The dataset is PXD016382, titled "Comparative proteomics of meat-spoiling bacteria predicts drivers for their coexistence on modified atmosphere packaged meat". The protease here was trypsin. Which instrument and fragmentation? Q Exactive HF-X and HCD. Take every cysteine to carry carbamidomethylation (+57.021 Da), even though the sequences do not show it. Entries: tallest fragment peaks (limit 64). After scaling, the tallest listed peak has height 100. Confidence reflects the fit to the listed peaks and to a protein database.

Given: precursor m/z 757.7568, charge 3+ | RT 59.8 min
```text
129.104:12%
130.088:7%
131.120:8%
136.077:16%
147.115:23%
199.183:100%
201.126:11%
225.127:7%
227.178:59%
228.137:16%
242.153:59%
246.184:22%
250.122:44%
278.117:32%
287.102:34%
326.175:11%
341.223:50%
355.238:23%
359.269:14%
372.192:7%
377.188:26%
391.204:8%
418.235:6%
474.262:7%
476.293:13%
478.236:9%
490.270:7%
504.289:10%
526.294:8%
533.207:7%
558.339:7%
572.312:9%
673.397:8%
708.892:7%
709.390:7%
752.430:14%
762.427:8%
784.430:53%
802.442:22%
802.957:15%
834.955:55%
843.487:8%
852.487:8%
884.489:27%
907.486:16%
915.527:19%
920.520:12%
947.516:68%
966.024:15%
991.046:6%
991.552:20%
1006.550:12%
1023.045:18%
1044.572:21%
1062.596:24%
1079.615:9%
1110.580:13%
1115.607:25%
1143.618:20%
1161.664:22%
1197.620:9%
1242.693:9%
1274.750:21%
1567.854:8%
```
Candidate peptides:
1) LLNYVTPDIVHVMM[Oxidation]NGVIVK, weak
2) LLNYVTPDIVHVM[Oxidation]MNGVIVK, weak
The site of the modification is ambiguous.
Organism: Carnobacterium maltaromaticum
Neutral mass: 2270.249 Da
What each peak is (top candidate):
```text
129.104:12% (y1-18)
130.088:7% (y1-17)
131.120:8% (?)
136.077:16% (imm(Y))
147.115:23% (y1)
199.183:100% (a2)
201.126:11% (int(VT))
225.127:7% (?)
227.178:59% (b2)
228.137:16% (int(LN))
242.153:59% (?)
246.184:22% (y2)
250.122:44% (int(NY-28))
278.117:32% (int(NY))
287.102:34% (?)
326.175:11% (int(PDI))
341.223:50% (b3)
355.238:23% (?)
359.269:14% (y3)
372.192:7% (?)
377.188:26% (int(NYV))
391.204:8% (int(LNY))
418.235:6% (?)
474.262:7% (?)
476.293:13% (a4)
478.236:9% (int(NYVT))
490.270:7% (int(LNYV))
504.289:10% (b4)
526.294:8% (?)
533.207:7% (?)
558.339:7% (?)
572.312:9% (y10(2+))
673.397:8% (?)
708.892:7% (?)
709.390:7% (?)
752.430:14% (y14-64(2+))
762.427:8% (?)
784.430:53% (y14(2+))
802.442:22% (?)
802.957:15% (y15-64(2+))
834.955:55% (y15(2+))
843.487:8% (y8-64)
852.487:8% (y16-64(2+))
884.489:27% (y16(2+))
907.486:16% (y8)
915.527:19% (?)
920.520:12% (?)
947.516:68% (?)
966.024:15% (y17(2+))
991.046:6% (y18-64(2+))
991.552:20% (?)
1006.550:12% (y9)
1023.045:18% (y18(2+))
1044.572:21% (?)
1062.596:24% (?)
1079.615:9% (y10-64)
1110.580:13% (?)
1115.607:25% (?)
1143.618:20% (y10)
1161.664:22% (?)
1197.620:9% (?)
1242.693:9% (y11)
1274.750:21% (?)
1567.854:8% (y14)
```